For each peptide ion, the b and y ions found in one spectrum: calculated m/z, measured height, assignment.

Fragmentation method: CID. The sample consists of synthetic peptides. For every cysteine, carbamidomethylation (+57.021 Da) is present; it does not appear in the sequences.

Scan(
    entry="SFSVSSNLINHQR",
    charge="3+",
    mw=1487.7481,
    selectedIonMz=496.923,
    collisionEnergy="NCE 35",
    moz=[175.119, 220.622, 235.108, 277.643, 303.178, 322.140, 334.185, 390.727, 421.208, 440.236, 447.749, 491.265, 508.240, 534.781, 554.279, 584.315, 593.796, 595.272, 627.831, 657.826, 667.363, 701.365, 709.315, 780.448, 822.399, 935.483, 1068.554],
    rel=[0.01, 0.01, 0.12, 0.01, 0.01, 0.02, 0.01, 0.01, 0.01, 0.01, 0.01, 0.10, 0.01, 0.15, 0.01, 0.08, 0.01, 0.01, 1.00, 0.01, 0.01, 0.01, 0.01, 0.01, 0.01, 0.01, 0.01],
    ion=["y1", "y3++", "b2", "y4++", "y2", "b3", "y5++", "y6++", "b4", "y3", "y7++", "y8++", "b5", "y9++", "y4", "y10++", "b11++", "b6", "y11++", "b12++", "y5", "y12++", "b7", "y6", "b8", "b9", "y9"]
)

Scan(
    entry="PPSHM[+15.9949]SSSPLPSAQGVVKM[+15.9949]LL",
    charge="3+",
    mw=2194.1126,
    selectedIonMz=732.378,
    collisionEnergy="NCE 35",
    moz=[245.186, 282.145, 310.196, 327.139, 388.241, 392.221, 414.171, 419.204, 452.270, 462.698, 519.240, 520.316, 531.305, 566.239, 567.766, 579.831, 611.282, 619.385, 636.373, 646.801, 653.271, 710.830, 718.453, 728.416, 739.341, 740.303, 775.475, 788.875, 815.448, 827.335, 838.409, 888.965, 902.457, 903.533, 924.388, 957.495, 974.570, 975.974, 1032.516, 1037.472, 1049.537, 1061.602, 1134.525, 1158.655, 1221.557, 1271.739, 1292.594, 1368.792, 1576.742],
    rel=[0.07, 0.01, 0.02, 0.03, 0.02, 0.06, 0.03, 0.02, 0.04, 0.06, 0.24, 0.39, 0.03, 0.07, 0.12, 0.46, 0.11, 0.30, 0.10, 0.17, 0.22, 0.43, 0.26, 0.01, 0.04, 0.04, 0.27, 0.39, 0.05, 0.08, 0.59, 0.06, 0.91, 0.52, 0.04, 0.07, 0.06, 1.00, 0.51, 0.40, 0.05, 0.05, 0.02, 0.13, 0.01, 0.01, 0.02, 0.01, 0.01],
    ion=["y2", "b3", "y5++", "b6++", "y7++", "y3", "b8++", "b4", "y8++", "b9++", "b10++", "y4", "y10++", "b5", "b11++", "y11++", "b12++", "y5", "y12++", "b13++", "b6", "b14++", "y6", "y14++", "b15++", "b7", "y7", "b16++", "y16++", "b8", "b17++", "y17++", "b18++", "y8", "b9", "y18++", "y9", "b19++", "b20++", "b10", "y20++", "y10", "b11", "y11", "b12", "y12", "b13", "y13", "b16"]
)

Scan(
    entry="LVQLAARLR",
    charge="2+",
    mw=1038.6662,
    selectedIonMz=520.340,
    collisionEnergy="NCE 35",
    moz=[175.119, 213.160, 258.174, 288.203, 293.693, 341.218, 350.235, 376.742, 414.264, 433.285, 444.304, 454.302, 463.798, 515.341, 525.340, 586.378, 596.377, 699.462, 752.478, 827.521, 865.562, 926.589],
    rel=[0.51, 0.31, 0.02, 0.29, 0.05, 0.69, 0.13, 0.02, 1.00, 0.02, 0.11, 0.15, 0.54, 0.26, 0.05, 0.56, 0.07, 0.43, 0.55, 0.27, 0.84, 0.01],
    ion=["y1", "b2", "y4++", "y2", "y5++", "b3", "y6++", "b7++", "y7++", "b8++", "y3", "b4", "y8++", "y4", "b5", "y5", "b6", "y6", "b7", "y7", "b8", "y8"]
)

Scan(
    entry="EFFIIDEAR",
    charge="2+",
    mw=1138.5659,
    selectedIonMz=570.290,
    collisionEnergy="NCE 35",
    moz=[175.119, 246.156, 277.118, 358.701, 375.199, 424.187, 432.235, 490.226, 505.769, 537.271, 603.310, 650.355, 716.394, 765.382, 863.462, 894.424, 965.461, 1010.531],
    rel=[0.02, 0.05, 0.06, 0.01, 0.06, 0.09, 0.08, 0.61, 0.02, 0.10, 1.00, 0.07, 0.22, 0.02, 0.18, 0.02, 0.02, 0.01],
    ion=["y1", "y2", "b2", "y6++", "y3", "b3", "y7++", "y4", "y8++", "b4", "y5", "b5", "y6", "b6", "y7", "b7", "b8", "y8"]
)

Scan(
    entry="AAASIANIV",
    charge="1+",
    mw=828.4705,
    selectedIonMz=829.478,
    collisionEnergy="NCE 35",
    moz=[301.151, 345.213, 414.235, 416.250, 485.272, 529.334, 599.315, 616.366, 687.404, 712.399, 758.441],
    rel=[0.01, 0.01, 0.02, 0.01, 0.03, 0.02, 0.08, 0.02, 0.02, 1.00, 0.01],
    ion=["b4", "y3", "b5", "y4", "b6", "y5", "b7", "y6", "y7", "b8", "y8"]
)

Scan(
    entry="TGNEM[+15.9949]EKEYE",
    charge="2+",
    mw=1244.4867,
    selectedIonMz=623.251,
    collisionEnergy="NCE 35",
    moz=[273.119, 311.124, 349.156, 402.162, 403.671, 440.166, 468.192, 487.195, 544.216, 549.724, 568.261, 572.727, 678.240, 697.304, 806.335, 844.339, 935.378, 973.382, 1087.425, 1098.441, 1144.446],
    rel=[0.05, 0.55, 0.01, 0.11, 0.05, 0.04, 0.16, 0.02, 0.25, 0.79, 0.19, 0.08, 0.14, 0.20, 0.22, 0.30, 1.00, 0.17, 0.06, 0.72, 0.02],
    ion=["b3", "y2", "y5++", "b4", "b7++", "y3", "b8++", "y7++", "y8++", "b9++", "y4", "y9++", "b6", "y5", "b7", "y6", "b8", "y7", "y8", "b9", "y9"]
)

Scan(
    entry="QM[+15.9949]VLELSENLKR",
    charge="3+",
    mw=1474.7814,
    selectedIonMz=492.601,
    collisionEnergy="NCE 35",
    moz=[152.111, 175.119, 208.653, 265.674, 276.101, 303.214, 330.195, 373.711, 416.298, 430.253, 494.775, 530.341, 551.317, 600.851, 617.296, 651.342, 659.383, 674.369, 730.380, 746.416, 817.412, 859.500, 946.455, 988.542, 1060.498, 1101.626, 1173.582],
    rel=[0.01, 0.05, 0.01, 0.08, 0.02, 0.07, 0.16, 0.45, 0.06, 1.00, 0.04, 0.15, 0.59, 0.63, 0.02, 0.02, 0.10, 0.03, 0.06, 0.14, 0.01, 0.02, 0.01, 0.01, 0.01, 0.01, 0.01],
    ion=["y2++", "y1", "y3++", "y4++", "b2", "y2", "y5++", "y6++", "y3", "y7++", "y8++", "y4", "y9++", "y10++", "b5", "b11++", "y5", "y11++", "b6", "y6", "b7", "y7", "b8", "y8", "b9", "y9", "b10"]
)

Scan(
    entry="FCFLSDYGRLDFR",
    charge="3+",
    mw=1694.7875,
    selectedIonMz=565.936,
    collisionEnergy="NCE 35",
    moz=[161.597, 175.119, 219.111, 308.106, 322.187, 382.214, 437.214, 455.175, 463.746, 521.259, 550.298, 568.259, 573.755, 621.317, 630.298, 655.291, 687.811, 694.852, 706.399, 761.345, 763.421, 770.318, 774.867, 926.484, 933.381, 990.403, 1041.511, 1128.543, 1146.504],
    rel=[0.01, 0.01, 0.01, 0.23, 0.38, 0.01, 0.01, 0.08, 0.14, 0.05, 0.03, 0.01, 0.02, 0.20, 0.01, 0.01, 0.24, 1.00, 0.01, 0.01, 0.01, 0.03, 0.20, 0.01, 0.01, 0.01, 0.01, 0.01, 0.01],
    ion=["y2++", "y1", "y3++", "b2", "y2", "y6++", "y3", "b3", "y7++", "y8++", "y4", "b4", "b9++", "y10++", "b10++", "b5", "b11++", "y11++", "y5", "b12++", "y6", "b6", "y12++", "y7", "b7", "b8", "y8", "y9", "b9"]
)

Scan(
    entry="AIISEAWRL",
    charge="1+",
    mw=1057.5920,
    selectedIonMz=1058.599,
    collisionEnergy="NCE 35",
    moz=[298.213, 385.245, 474.282, 514.287, 545.319, 585.324, 674.362, 761.394, 771.404, 874.478, 927.505, 987.562],
    rel=[0.01, 0.02, 0.11, 0.04, 0.66, 0.16, 0.07, 0.07, 0.14, 0.07, 1.00, 0.02],
    ion=["b3", "b4", "y3", "b5", "y4", "b6", "y5", "y6", "b7", "y7", "b8", "y8"]
)

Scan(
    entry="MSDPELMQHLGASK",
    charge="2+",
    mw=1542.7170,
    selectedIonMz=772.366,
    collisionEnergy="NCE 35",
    moz=[234.145, 305.182, 334.107, 362.203, 370.706, 431.159, 436.226, 475.287, 535.226, 557.290, 560.202, 591.768, 605.816, 612.346, 620.278, 663.330, 673.286, 699.313, 706.846, 740.405, 804.327, 871.445, 932.385, 984.530, 1069.444, 1113.572, 1182.528, 1210.625, 1239.550, 1310.587, 1325.652, 1397.619, 1412.684],
    rel=[0.02, 0.01, 0.01, 0.08, 0.02, 0.02, 0.01, 0.06, 0.01, 0.05, 0.08, 0.01, 0.78, 0.11, 0.03, 0.29, 0.12, 0.06, 0.08, 1.00, 0.05, 0.19, 0.04, 0.12, 0.06, 0.12, 0.07, 0.08, 0.02, 0.03, 0.01, 0.08, 0.01],
    ion=["y2", "y3", "b3", "y4", "y7++", "b4", "y8++", "y5", "b9++", "y10++", "b5", "b10++", "y11++", "y6", "b11++", "y12++", "b6", "b13++", "y13++", "y7", "b7", "y8", "b8", "y9", "b9", "y10", "b10", "y11", "b11", "b12", "y12", "b13", "y13"]
)